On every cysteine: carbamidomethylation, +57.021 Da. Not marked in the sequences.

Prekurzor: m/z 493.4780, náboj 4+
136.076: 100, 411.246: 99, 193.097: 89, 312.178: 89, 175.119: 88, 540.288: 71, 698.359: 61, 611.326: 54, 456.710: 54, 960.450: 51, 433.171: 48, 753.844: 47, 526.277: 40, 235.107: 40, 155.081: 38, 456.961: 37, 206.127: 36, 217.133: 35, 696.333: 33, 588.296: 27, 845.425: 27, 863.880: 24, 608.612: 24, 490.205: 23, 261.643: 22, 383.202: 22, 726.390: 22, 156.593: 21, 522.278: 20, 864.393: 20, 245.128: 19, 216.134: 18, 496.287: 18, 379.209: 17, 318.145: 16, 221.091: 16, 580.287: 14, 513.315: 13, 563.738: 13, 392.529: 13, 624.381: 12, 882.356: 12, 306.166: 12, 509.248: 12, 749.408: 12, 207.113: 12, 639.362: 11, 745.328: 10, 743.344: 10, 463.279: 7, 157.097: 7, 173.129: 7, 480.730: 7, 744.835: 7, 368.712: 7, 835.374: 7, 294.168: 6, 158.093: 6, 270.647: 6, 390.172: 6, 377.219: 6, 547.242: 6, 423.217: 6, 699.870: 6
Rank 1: FPGYDSESKDFSAEVHR
How sure: confident, 99%
Chemical formula: C87H123N23O30
Monoisotopic mass: 1969.8806 Da
Error: +1.2 ppm
Cleavages seen: 14 of 16
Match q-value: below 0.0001
Order not fixed by the main ion series: S6-E7, S8-K9
Ion assignments: immonium Y (136.076), internal PG (155.081), y2²⁺ (156.593), y1-NH3 (158.093), y1 (175.119), internal GY-CO (193.097), y3²⁺ (206.127), internal FS-CO (207.113), internal SK (216.134), a2 (217.133), internal GY (221.091), internal FS (235.107), b2 (245.128), y4-H2O²⁺ (261.643), y4²⁺ (270.647), y2-H2O (294.168), y5²⁺ (306.166), y2 (312.178), internal PGY (318.145), y10³⁺ (392.529), y3 (411.246), y7²⁺ (423.217), internal PGYD (433.171), y16⁴⁺ (456.710), y16⁴⁺ iso1 (456.961), y8²⁺ (480.730), y4-H2O (522.278), y4 (540.288), b10²⁺ (563.738), y10²⁺ (588.296), y16³⁺ (608.612), y5 (611.326), y12²⁺ (696.333), y6 (698.359), y13-H2O²⁺ (744.835), y13-NH3²⁺ (745.328), y13²⁺ (753.844), y14²⁺ (835.374), y7 (845.425), y15²⁺ (863.880), y8 (960.450)

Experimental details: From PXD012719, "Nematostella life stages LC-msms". The sample was obtained from Nematostella vectensis. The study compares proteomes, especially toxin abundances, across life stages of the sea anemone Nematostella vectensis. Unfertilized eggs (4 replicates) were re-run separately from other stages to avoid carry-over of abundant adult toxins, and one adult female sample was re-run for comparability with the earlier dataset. Digestion enzyme: trypsin. The mass spectrometer used was Q Exactive, with HCD as the fragmentation method.